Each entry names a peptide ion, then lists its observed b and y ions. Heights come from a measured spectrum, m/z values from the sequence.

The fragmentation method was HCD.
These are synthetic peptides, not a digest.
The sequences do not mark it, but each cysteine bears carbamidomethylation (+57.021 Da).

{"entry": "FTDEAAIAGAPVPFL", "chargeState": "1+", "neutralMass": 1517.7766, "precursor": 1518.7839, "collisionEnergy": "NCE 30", "ions": [[249.123,2,"b2+"],[279.170,7,"y2+"],[364.150,3,"b3+"],[376.223,100,"y3+"],[475.292,2,"y4+"],[493.193,5,"b4+"],[564.230,7,"b5+"],[572.344,15,"y5+"],[635.267,20,"b6+"],[643.381,2,"y6+"],[748.351,7,"b7+"],[771.440,1,"y8+"],[819.388,3,"b8+"],[876.410,7,"b9+"],[947.447,5,"b10+"]]}

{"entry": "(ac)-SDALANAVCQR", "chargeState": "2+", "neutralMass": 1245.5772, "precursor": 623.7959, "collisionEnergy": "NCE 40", "ions": [[175.119,52,"y1+"],[245.077,18,"b2+"],[303.178,9,"y2+"],[316.114,100,"b3+"],[429.198,13,"b4+"],[463.208,22,"y3+"],[500.235,5,"b5+"],[562.277,21,"y4+"],[633.314,19,"y5+"],[685.315,4,"b7+"],[747.357,40,"y6+"],[818.394,58,"y7+"],[931.478,17,"y8+"],[1002.515,2,"y9+"]]}

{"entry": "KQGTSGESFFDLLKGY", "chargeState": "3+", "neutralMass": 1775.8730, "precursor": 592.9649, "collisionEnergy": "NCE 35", "ions": [[182.081,31,"y1+"],[208.119,1,"b4++"],[239.103,19,"y2+"],[257.161,4,"b2+"],[297.186,2,"y5++"],[314.182,1,"b3+"],[344.667,2,"b7++"],[367.198,100,"y3+"],[388.183,7,"b8++"],[415.230,7,"b4+"],[428.234,9,"y7++"],[461.717,2,"b9++"],[480.282,46,"y4+"],[502.262,7,"b5+"],[559.283,12,"b6+"],[592.765,4,"b11++"],[593.366,30,"y5+"],[688.326,32,"b7+"],[708.393,58,"y6+"],[775.358,49,"b8+"],[798.407,1,"b15++"],[855.461,32,"y7+"],[922.427,36,"b9+"],[1002.529,4,"y8+"],[1069.495,1,"b10+"],[1089.562,2,"y9+"],[1184.522,9,"b11+"],[1297.606,2,"b12+"]]}

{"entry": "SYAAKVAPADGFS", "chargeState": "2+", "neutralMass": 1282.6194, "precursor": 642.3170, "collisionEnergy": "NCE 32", "ions": [[106.050,8,"y1+"],[251.103,100,"b2+"],[253.118,43,"y2+"],[310.140,3,"y3+"],[322.140,71,"b3+"],[346.192,1,"b7++"],[393.177,34,"b4+"],[394.719,6,"b8++"],[425.167,3,"y4+"],[430.237,3,"b9++"],[487.751,6,"b10++"],[496.204,2,"y5+"],[516.261,6,"b11++"],[521.272,10,"b5+"],[593.257,62,"y6+"],[620.340,35,"b6+"],[664.294,11,"y7+"],[691.377,61,"b7+"],[788.430,3,"b8+"],[859.467,10,"b9+"],[891.457,5,"y9+"],[962.494,7,"y10+"],[974.494,9,"b10+"],[1031.516,72,"b11+"],[1033.531,16,"y11+"]]}